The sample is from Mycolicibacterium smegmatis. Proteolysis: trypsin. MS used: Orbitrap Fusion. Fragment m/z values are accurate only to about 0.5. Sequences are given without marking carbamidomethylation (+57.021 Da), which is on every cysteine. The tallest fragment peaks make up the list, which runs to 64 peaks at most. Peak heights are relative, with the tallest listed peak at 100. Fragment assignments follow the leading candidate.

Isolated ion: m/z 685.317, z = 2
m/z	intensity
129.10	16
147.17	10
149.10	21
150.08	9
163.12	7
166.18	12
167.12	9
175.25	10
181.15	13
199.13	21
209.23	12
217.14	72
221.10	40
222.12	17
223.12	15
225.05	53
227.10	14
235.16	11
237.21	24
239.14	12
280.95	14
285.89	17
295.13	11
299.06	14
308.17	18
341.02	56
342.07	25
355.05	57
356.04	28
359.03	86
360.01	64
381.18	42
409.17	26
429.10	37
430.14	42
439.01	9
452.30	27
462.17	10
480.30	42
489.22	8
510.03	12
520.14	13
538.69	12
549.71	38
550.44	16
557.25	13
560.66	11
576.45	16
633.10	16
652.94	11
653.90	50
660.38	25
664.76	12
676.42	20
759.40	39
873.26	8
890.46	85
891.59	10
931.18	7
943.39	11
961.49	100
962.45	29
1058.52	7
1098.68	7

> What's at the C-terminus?
R, arginine.

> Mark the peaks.
961.49: y9; 890.46: y8; 480.30: b5; 759.40: y7; 549.71: y10++; 962.45: y9 isotope; 452.30: a5; 409.17: b4; 660.38: y6; 676.42: parent-H2O++; 891.59: y8 isotope; 462.17: b5-H2O; 175.25: y1; 1098.68: y10; 1058.52: b11

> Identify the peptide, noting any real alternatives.
GDVHAMVSSSSHR (0.99)

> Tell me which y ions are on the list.
y1, y6, y7, y8, y9 and y10.